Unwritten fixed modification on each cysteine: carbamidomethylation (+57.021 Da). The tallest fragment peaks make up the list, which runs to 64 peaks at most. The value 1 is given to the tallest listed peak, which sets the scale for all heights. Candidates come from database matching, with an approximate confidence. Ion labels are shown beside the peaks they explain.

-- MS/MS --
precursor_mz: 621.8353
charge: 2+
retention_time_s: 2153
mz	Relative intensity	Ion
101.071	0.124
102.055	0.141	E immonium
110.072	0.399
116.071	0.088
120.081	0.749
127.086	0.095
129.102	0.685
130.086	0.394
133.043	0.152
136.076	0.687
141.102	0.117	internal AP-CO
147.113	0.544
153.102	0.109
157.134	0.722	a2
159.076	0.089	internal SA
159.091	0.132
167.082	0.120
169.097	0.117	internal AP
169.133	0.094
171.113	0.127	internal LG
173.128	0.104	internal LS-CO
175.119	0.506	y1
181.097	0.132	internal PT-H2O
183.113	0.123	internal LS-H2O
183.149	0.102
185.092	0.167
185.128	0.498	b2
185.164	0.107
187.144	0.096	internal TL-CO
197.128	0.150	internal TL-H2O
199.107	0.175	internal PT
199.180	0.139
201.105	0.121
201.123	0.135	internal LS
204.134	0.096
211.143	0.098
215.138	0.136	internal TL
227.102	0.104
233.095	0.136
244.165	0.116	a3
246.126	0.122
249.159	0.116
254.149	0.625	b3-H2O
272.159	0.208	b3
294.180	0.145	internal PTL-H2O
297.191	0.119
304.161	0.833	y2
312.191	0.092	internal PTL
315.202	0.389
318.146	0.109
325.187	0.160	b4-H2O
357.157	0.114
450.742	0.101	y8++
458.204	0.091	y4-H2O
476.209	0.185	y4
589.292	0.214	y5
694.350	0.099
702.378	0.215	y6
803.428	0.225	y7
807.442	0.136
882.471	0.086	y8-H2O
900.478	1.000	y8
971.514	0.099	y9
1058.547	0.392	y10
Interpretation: ALSAPTLLGDER, 0.99
Formula: C53H91N15O19
Intensity explained: 55%
Backbone bonds with an ion: 9 of 11
Species: Homo sapiens
Observed mass: 1241.656 Da

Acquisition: organism=Homo sapiens. Sample details: material: ejaculated spermatozoa. Precursors were fragmented using HCD.